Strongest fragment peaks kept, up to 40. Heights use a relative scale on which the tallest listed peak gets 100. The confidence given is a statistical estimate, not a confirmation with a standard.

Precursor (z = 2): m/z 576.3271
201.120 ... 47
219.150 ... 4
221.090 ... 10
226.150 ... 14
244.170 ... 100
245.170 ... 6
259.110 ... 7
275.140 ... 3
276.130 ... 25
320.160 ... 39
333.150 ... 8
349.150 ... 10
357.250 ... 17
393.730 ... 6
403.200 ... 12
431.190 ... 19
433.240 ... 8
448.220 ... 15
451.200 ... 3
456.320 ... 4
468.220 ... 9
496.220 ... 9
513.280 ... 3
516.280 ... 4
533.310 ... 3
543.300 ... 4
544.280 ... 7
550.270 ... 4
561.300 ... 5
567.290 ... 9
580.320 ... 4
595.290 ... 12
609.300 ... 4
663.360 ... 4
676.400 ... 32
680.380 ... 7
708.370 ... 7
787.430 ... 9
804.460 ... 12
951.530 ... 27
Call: TVFQGYVIPK
Confidence in the match: 99%
Modified residues: none
Elemental formula: C56H86N12O14
Monoisotopic mass: 1150.6386 Da
Precursor mass error: +0.9 ppm
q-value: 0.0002
Source protein: Cytochrome P450 2E1 (Cyp2e1, P05182)
Protein positions: 376-385
Protein's organism: Rattus norvegicus
Measured neutral mass: 1150.640 Da
Peak identities: 201.120: b2; 221.090: int(GY); 244.170: y2; 320.160: int(GYV); 349.150: int(QGY); 357.250: y3; 448.220: int(QGYV); 456.320: y4; 496.220: int(FQGY); 676.400: y6; 787.430: y7-NH3; 804.460: y7; 951.530: y8

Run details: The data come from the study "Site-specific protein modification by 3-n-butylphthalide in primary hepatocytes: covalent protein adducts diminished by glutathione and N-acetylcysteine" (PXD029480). Species of origin: Rattus norvegicus. Digest: trypsin. Data acquired on Q Exactive HF-X.